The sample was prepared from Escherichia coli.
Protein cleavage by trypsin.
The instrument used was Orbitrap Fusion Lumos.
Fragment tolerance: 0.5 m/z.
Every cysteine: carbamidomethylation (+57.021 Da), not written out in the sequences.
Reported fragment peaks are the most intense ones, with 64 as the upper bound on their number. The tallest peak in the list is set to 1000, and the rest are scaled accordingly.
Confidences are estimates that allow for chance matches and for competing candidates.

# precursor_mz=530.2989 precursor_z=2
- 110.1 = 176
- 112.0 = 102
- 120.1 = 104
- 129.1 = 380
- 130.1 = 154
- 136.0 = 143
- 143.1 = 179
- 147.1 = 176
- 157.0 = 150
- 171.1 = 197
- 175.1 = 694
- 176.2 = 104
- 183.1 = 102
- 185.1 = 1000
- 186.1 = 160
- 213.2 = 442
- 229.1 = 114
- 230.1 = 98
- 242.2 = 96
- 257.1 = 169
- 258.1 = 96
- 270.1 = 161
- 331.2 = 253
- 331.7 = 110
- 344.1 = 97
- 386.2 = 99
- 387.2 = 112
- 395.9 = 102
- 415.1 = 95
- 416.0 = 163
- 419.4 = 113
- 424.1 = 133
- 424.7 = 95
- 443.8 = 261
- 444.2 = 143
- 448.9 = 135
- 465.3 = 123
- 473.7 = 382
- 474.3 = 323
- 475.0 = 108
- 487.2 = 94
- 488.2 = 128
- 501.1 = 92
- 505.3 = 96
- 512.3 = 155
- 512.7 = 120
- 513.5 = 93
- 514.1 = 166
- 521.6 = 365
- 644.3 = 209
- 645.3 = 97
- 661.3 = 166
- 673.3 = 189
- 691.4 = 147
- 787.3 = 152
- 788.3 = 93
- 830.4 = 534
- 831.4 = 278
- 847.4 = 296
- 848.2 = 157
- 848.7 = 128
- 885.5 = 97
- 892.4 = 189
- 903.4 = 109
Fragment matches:
y_1 175.1
y_2 331.2
y_6 661.3
y_7++ 395.9
y_8 847.4
y_9++ 473.7
b_2 213.2
b_3 270.1
b_9 885.5
y_1-H2O 157.0
y_6-NH3 644.3
y_8-NH3 830.4
a_2 185.1
a_3 242.2
prec-H2O++ 521.6
y_6-NH3 M+1 645.3
y_8-NH3 M+1 831.4
Best candidate: LVGEGSSVRR
Estimated confidence: 99%
Modified residues: none
Chemical formula: C43H78N16O15
Matched intensity: 44%
Backbone bonds with an ion: 6 of 9
Precursor neutral mass: 1058.583 Da